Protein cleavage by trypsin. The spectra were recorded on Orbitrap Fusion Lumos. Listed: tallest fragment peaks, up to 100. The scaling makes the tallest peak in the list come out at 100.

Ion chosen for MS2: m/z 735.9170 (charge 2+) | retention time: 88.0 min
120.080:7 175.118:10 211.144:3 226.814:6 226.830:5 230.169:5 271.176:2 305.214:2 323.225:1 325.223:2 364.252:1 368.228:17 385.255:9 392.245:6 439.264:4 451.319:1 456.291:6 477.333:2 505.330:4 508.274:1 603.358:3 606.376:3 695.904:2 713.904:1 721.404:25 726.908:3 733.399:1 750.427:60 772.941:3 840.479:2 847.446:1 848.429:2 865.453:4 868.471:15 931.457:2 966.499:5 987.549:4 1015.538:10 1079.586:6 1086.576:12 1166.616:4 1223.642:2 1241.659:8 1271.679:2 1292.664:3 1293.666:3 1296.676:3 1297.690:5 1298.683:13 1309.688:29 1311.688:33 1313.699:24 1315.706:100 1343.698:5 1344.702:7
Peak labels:
175.118  y1
385.255  y3
456.291  y4
603.358  y5
750.427  y6
865.453  y7
966.499  y8
1079.586  y9
392.245  b1
505.330  b2
606.376  b3
721.404  b4
868.471  b5
1015.538  b6
1086.576  b7
271.176  y2-17
368.228  y3-17
439.264  y4-17
733.399  y6-17
847.446  y7-18
848.429  y7-17
364.252  a1
477.333  a2
840.479  a5
987.549  a6
726.908  precursor-18^2
211.144  int(PL)
120.080  imm F
305.214  intact tag
Top hit: (+304.21)-SLTDFFAPLR
Probability: 99%
Chemical formula: C63[13C]7H108N14[15N]2O18; Monoisotopic mass: 1469.8203 Da; Precursor error: -0.6 ppm; Explained intensity: 46%; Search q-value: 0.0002; Precursor neutral mass: 1469.819 Da; Order not fixed by the main ion series: P8-L9